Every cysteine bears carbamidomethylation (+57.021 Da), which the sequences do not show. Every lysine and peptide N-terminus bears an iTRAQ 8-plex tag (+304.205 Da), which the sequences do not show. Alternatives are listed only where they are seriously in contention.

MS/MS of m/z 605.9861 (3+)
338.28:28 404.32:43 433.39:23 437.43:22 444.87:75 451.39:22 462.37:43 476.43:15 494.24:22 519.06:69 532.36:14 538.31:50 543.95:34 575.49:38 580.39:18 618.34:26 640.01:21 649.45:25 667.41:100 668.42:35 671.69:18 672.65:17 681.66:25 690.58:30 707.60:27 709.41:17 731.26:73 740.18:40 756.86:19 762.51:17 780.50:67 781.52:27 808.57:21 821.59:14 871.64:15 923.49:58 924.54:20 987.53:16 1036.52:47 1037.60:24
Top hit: QEM[Oxidation]VDIIETVYR - almost certain, 99%
PTMs: oxidation on M3
Elemental formula: C72[13C]7H130N19[15N]O26S
Theoretical neutral mass: 1814.9391 Da
Precursor error: -1.4 ppm
Explained intensity: 62%
Backbone bonds with an ion: 10 of 11
Source protein: N-terminal amino-acid N(alpha)-acetyltransferase NatA (Txnl4a, A0ABK0LCJ6)
Fragment annotation:
338.28 28 y(2)
404.32 43 ?
433.39 23 b(1)
437.43 22 y(3)
444.87 75 ?
451.39 22 ?
462.37 43 ?
476.43 15 ?
494.24 22 ?
519.06 69 b(6)++
532.36 14 ?
538.31 50 y(4)
543.95 34 ?
575.49 38 b(7)++
580.39 18 ?
618.34 26 ?
640.01 21 b(8)++
649.45 25 y(5)-H2O
667.41 100 y(5)
668.42 35 y(5) isotope
671.69 18 ?
672.65 17 ?
681.66 25 b(9)-H2O++
690.58 30 b(9)++
707.60 27 ?
709.41 17 b(3)
731.26 73 ?
740.18 40 b(10)++
756.86 19 ?
762.51 17 y(6)-H2O
780.50 67 y(6)
781.52 27 y(6) isotope
808.57 21 b(4)
821.59 14 b(11)++
871.64 15 ?
923.49 58 b(5)
924.54 20 b(5) isotope
987.53 16 ?
1036.52 47 b(6)
1037.60 24 b(6) isotope

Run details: The biological source of the sample is Rattus rattus. The protease used was trypsin. Measured on LTQ Orbitrap Velos (CID). Fragment masses are of low resolution, good to about 0.5 m/z.